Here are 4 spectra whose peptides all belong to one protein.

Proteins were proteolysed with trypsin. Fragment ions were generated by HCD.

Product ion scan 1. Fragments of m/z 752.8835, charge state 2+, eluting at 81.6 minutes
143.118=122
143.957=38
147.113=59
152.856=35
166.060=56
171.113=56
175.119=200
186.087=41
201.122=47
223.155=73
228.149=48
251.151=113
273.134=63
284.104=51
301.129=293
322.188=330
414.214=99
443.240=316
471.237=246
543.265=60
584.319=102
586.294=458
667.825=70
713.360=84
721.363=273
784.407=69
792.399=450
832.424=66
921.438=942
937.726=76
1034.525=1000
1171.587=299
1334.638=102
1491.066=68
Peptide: AVYHLEAGNVEFR, probability 0.99
Assignments: 143.118 (a2); 171.113 (b2); 175.119 (y1); 223.155 (internal HL-CO); 251.151 (internal HL); 273.134 (internal YH-CO); 301.129 (internal YH); 322.188 (y2); 414.214 (internal YHL); 443.240 (a4); 471.237 (b4); 584.319 (b5); 586.294 (y10²⁺); 667.825 (y11²⁺); 713.360 (b6); 721.363 (y6); 784.407 (b7); 792.399 (y7); 921.438 (y8); 1034.525 (y9); 1171.587 (y10); 1334.638 (y11)

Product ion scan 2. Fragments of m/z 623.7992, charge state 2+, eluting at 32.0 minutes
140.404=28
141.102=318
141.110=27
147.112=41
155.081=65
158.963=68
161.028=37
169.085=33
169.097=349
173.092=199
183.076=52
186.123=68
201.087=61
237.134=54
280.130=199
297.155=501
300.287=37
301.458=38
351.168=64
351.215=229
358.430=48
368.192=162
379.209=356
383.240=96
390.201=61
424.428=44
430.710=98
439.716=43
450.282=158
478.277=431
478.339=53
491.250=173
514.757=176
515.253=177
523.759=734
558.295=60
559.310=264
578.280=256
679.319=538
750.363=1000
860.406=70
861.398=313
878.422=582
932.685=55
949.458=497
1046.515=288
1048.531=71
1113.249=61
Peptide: EAPAQATSTGGEK, probability 0.99
Assignments: 141.102 (internal AP-CO); 147.112 (y1); 169.097 (internal AP); 173.092 (a2); 183.076 (b2-H2O); 201.087 (b2); 280.130 (b3-H2O); 297.155 (internal PAQ); 351.168 (b4-H2O); 368.192 (internal APAQ); 390.201 (y4); 430.710 (y9-H2O²⁺); 439.716 (y9²⁺); 491.250 (y5); 514.757 (y11-H2O²⁺); 515.253 (y11-NH3²⁺); 523.759 (y11²⁺); 578.280 (y6); 679.319 (y7); 750.363 (y8); 860.406 (y9-H2O); 861.398 (y9-NH3); 878.422 (y9); 949.458 (y10); 1046.515 (y11)

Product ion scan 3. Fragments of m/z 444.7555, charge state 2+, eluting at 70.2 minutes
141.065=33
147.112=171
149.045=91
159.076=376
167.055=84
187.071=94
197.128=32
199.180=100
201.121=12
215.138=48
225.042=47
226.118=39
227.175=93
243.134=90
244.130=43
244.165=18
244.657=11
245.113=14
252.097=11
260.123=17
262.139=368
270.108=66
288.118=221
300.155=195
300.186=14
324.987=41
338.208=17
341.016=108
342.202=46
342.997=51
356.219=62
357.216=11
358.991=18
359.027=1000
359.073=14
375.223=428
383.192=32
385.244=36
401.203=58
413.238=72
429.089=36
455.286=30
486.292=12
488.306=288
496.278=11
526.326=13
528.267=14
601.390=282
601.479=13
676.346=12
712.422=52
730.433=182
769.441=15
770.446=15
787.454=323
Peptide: TGELILDK, probability 0.99
Assignments: 141.065 (b2-H2O); 147.112 (y1); 159.076 (b2); 187.071 (internal GE); 199.180 (internal LI-CO); 215.138 (internal EL-CO); 227.175 (internal LI); 243.134 (internal EL); 244.130 (y2-H2O); 244.657 (y4²⁺); 245.113 (y2-NH3); 260.123 (a3); 262.139 (y2); 270.108 (b3-H2O); 288.118 (b3); 300.155 (internal GEL); 338.208 (internal ELI-H2O); 342.202 (internal ILD); 356.219 (internal ELI); 357.216 (y3-H2O); 375.223 (y3); 383.192 (b4-H2O); 401.203 (b4); 413.238 (internal GELI); 455.286 (internal LILD); 488.306 (y4); 496.278 (b5-H2O); 601.390 (y5); 712.422 (y6-H2O); 730.433 (y6); 769.441 (y7-H2O); 787.454 (y7)

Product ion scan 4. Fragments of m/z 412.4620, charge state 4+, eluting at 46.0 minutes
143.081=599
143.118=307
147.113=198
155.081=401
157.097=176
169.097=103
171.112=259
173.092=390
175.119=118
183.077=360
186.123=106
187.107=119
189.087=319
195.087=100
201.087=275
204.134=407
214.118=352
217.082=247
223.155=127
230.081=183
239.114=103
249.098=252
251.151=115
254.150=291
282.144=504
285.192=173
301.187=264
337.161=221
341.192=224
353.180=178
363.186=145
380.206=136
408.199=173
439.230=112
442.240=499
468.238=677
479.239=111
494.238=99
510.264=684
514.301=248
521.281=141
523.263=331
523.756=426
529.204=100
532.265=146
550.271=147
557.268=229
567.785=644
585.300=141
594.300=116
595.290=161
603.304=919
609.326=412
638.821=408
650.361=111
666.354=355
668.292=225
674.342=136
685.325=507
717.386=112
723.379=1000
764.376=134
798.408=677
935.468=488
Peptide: EAVAAAAQHIQDTHGK, probability 0.99
Assignments: 143.081 (internal AA); 143.118 (internal AV-CO); 147.113 (y1); 171.112 (internal AV); 173.092 (a2); 183.077 (b2-H2O); 186.123 (y2-H2O); 187.107 (y2-NH3); 189.087 (internal DT-CO); 195.087 (internal HG); 201.087 (b2); 204.134 (y2); 217.082 (internal DT); 223.155 (internal HI-CO); 239.114 (internal TH); 251.151 (internal HI); 282.144 (b3-H2O); 337.161 (internal AQH); 341.192 (y3); 353.180 (b4-H2O); 408.199 (internal AAQH); 442.240 (y4); 468.238 (y8²⁺); 494.238 (internal HIQD); 523.263 (y9-H2O²⁺); 523.756 (y9-NH3²⁺); 532.265 (y9²⁺); 557.268 (y5); 567.785 (y10²⁺); 603.304 (b12²⁺); 638.821 (y12²⁺); 674.342 (y13²⁺); 685.325 (y6); 798.408 (y7); 935.468 (y8)
Another precursor seems to contribute: VGGVATYR [z=2] - 157.097 (b2); 175.119 (y1); 214.118 (b3); 439.230 (y3); 510.264 (y4); 666.354 (y6); 723.379 (y7)

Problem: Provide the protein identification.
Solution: carbonic anhydrase (B9G79_10310, A0A1Z3N931, Bdellovibrio bacteriovorus).

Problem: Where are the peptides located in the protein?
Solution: EAPAQATSTGGEK (43-55), EAVAAAAQHIQDTHGK (77-92), TGELILDK (170-177), AVYHLEAGNVEFR (237-249).

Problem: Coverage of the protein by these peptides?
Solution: Covered: 50 of 249 residues = 20%.